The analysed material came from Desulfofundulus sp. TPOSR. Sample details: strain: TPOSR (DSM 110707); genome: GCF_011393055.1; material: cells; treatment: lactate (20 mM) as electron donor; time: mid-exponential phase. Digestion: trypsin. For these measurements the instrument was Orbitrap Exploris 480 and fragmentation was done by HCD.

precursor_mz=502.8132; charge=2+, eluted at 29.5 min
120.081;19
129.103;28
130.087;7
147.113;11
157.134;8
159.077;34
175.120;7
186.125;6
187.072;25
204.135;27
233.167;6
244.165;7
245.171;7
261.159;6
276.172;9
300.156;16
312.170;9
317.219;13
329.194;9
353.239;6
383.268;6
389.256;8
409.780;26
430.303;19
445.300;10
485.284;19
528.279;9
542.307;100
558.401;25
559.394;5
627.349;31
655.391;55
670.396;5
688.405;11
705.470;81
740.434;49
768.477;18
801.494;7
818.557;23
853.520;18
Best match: DAIFKLIGK
ID confidence: confident
Chemical formula: C48H81N11O12 | Calculated mass: 1003.6066 Da | Precursor error: +5.2 ppm | Cleavages seen: 8 of 8 | Protein: Transcriptional regulator, AbrB family (SAMN02745219_02078, A0A1M6HQB4) | Neutral mass: 1003.612 Da | Residues the ladder does not order: none
Fragment ions:
120.081;19 (Imm-F)
129.103;28 (y1-H2O)
130.087;7 (y1-NH3)
147.113;11 (y1)
157.134;8 (?)
159.077;34 (a2)
175.120;7 (?)
186.125;6 (y2-H2O)
187.072;25 (b2)
204.135;27 (y2)
233.167;6 (int(IF-CO))
244.165;7 (?)
245.171;7 (?)
261.159;6 (int(IF))
276.172;9 (int(FK))
300.156;16 (b3)
312.170;9 (?)
317.219;13 (y3)
329.194;9 (?)
353.239;6 (y6++)
383.268;6 (?)
389.256;8 (int(IFK))
409.780;26 (y7++)
430.303;19 (y4)
445.300;10 (y8++)
485.284;19 (?)
528.279;9 (?)
542.307;100 (?)
558.401;25 (y5)
559.394;5 (?)
627.349;31 (?)
655.391;55 (?)
670.396;5 (b6-H2O)
688.405;11 (b6)
705.470;81 (y6)
740.434;49 (?)
768.477;18 (?)
801.494;7 (b7)
818.557;23 (y7)
853.520;18 (?)